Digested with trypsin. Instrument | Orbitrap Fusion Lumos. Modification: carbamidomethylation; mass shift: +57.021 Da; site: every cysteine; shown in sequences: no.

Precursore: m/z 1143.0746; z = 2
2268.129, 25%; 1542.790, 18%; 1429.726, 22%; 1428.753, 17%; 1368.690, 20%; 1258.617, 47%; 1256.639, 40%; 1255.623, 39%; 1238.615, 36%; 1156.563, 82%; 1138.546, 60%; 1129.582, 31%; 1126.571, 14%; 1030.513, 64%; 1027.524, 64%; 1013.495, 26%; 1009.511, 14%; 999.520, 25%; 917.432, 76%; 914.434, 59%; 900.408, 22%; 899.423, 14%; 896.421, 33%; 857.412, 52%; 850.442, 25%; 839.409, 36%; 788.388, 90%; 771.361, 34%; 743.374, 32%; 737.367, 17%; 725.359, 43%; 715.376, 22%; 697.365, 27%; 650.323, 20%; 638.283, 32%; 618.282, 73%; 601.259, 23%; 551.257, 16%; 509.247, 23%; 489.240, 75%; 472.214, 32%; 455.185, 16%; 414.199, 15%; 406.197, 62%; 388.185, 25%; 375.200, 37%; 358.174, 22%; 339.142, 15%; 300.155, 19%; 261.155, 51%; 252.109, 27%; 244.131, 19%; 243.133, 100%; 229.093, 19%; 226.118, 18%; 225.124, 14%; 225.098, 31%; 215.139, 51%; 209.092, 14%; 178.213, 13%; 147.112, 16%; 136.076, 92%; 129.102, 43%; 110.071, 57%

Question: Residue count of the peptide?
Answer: 20 amino acid residues.

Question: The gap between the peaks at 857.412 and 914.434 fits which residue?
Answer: The distance between the peaks is 57.022, which fits the residue mass of glycine (G), 57.021.

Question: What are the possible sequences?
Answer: ELYLSHNGIEVIEGLENNNK [99%]

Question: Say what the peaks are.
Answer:
147.112 → y1+
261.155 → y2+
375.200 → y3+
489.240 → y4+
618.282 → y5+
788.388 → y7+
917.432 → y8+
1030.513 → y9+
1129.582 → y10+
1258.617 → y11+
243.133 → b2+
406.197 → b3+
743.374 → b6+
857.412 → b7+
914.434 → b8+
1027.524 → b9+
1156.563 → b10+
1255.623 → b11+
129.102 → y1-H2O+
244.131 → y2-NH3+
358.174 → y3-NH3+
472.214 → y4-NH3+
601.259 → y5-NH3+
771.361 → y7-NH3+
899.423 → y8-H2O+
900.408 → y8-NH3+
1013.495 → y9-NH3+
225.124 → b2-H2O+
388.185 → b3-H2O+
725.359 → b6-H2O+
839.409 → b7-H2O+
896.421 → b8-H2O+
1009.511 → b9-H2O+
1138.546 → b10-H2O+
215.139 → a2+
715.376 → a6+
999.520 → a9+
225.098 → int. SH
229.093 → int. NN
252.109 → int. HN
300.155 → int. GIE
339.142 → int. SHN
414.199 → int. NGIE
110.071 → Imm-H
136.076 → Imm-Y

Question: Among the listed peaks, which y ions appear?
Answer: y1, y2, y3, y4, y5, y7, y8, y9, y10 and y11.

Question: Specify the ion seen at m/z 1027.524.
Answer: The peak at m/z 1027.524 comes from b9+, that is, the first 9 residues (ELYLSHNGI), charge 1+.